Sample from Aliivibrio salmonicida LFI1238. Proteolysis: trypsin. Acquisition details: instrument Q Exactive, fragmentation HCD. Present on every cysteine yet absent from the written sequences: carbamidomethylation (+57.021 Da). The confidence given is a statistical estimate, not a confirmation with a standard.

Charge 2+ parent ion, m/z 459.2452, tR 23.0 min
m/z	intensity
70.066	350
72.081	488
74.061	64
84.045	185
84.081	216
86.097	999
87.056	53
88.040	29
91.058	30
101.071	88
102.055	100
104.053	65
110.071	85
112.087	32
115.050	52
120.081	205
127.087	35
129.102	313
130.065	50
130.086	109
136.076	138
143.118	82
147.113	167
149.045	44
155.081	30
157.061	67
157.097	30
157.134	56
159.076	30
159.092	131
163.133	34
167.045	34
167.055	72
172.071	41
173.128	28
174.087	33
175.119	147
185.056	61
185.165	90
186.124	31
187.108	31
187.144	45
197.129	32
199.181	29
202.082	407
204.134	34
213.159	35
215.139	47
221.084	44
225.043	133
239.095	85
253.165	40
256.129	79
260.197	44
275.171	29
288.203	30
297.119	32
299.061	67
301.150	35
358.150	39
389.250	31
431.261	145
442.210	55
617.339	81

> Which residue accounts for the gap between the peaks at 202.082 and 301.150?
That is a gap of 99.068, so it matches valine (V) (residue mass 99.068).

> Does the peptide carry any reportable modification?
No, none.

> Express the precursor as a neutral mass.
In daltons, 916.476, from (m/z − 1.00728) × 2.

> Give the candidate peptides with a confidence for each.
SNVWGNLK (confident, 99%)

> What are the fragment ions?
immonium V 72.08, immonium K-NH3 84.08, immonium L/I 86.10, immonium N 87.06, y1-H2O 129.10, y1-NH3 130.09, y1 147.11, immonium W 159.09, int GN 172.07, a2 174.09, b2-NH3 185.06, b2 202.08, y2 260.20, b3 301.15, int WGN 358.15, y4 431.26, y5 617.34

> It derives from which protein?
3-oxoacyl-[acyl-carrier-protein] synthase 1 (fabB, B6EIW2), residues 46 to 53.